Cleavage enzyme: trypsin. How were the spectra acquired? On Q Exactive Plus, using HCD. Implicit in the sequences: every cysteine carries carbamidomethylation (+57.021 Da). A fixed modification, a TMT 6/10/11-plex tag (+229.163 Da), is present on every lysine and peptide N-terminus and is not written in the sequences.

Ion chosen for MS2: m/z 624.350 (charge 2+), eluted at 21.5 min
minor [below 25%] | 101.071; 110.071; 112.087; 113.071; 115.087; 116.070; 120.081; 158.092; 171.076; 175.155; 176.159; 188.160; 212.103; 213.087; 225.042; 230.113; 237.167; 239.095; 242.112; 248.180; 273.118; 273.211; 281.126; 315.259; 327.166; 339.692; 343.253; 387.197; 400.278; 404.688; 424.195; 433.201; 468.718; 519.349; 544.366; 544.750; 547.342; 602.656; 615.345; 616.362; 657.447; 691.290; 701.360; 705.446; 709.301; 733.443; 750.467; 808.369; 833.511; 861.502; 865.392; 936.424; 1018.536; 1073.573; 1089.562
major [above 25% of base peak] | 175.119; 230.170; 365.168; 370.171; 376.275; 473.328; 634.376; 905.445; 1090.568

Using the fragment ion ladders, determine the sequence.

From precursor m/z 624.350 and charge 2+, the neutral mass comes to 1246.685 Da.

y series, C-terminal residue first, counted from water plus a proton (19.018):
y1 175.119: +156.101 = R
y3 387.197: +212.078 = possibly D + P
y? 701.360: +314.163 = a stretch that the mass alone does not identify
y? 905.445: +204.085 = possibly F + G
Taking the last y ion from MH+ leaves 342.25 = L/I with the terminal +229.16

b ladder as read from the N-terminus, with a proton (1.007) as the base:
b1 343.253: +342.246 = L/I with the terminal +229.16
b2 400.278: +57.025 = G
b3 547.342: +147.064 = F
b4 634.376: +87.034 = S
b5 733.443: +99.067 = V
b6 861.502: +128.059 = Q
b8 1073.573: +212.071 = possibly D + P
MH+ - H2O - last b ion: 156.11 = R

Partial sequence: LGFSVQ[212.071 Da]R. Read L as L or I.

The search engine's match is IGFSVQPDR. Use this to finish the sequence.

212.071: PD, 212.080 by calculation
The peptide's calculated mass is 1246.687 Da.

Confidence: firm, 99%
Interpreted peaks: y1 at 175.119; y3 at 387.197; y6 at 701.360; y8 at 905.445; b1 at 343.253; b2 at 400.278; b3 at 547.342; b4 at 634.376; b5 at 733.443; b6 at 861.502; b8 at 1073.573; y1-NH3 at 158.092; y2-NH3 at 273.118; y3-NH3 at 370.171; b4-H2O at 616.362; a1 at 315.259; a3 at 519.349; a5 at 705.446; a6 at 833.511; parent-H2O^2 at 615.345; immonium Q at 101.071; immonium R-NH3 at 112.087; immonium F at 120.081; tag ion at 230.170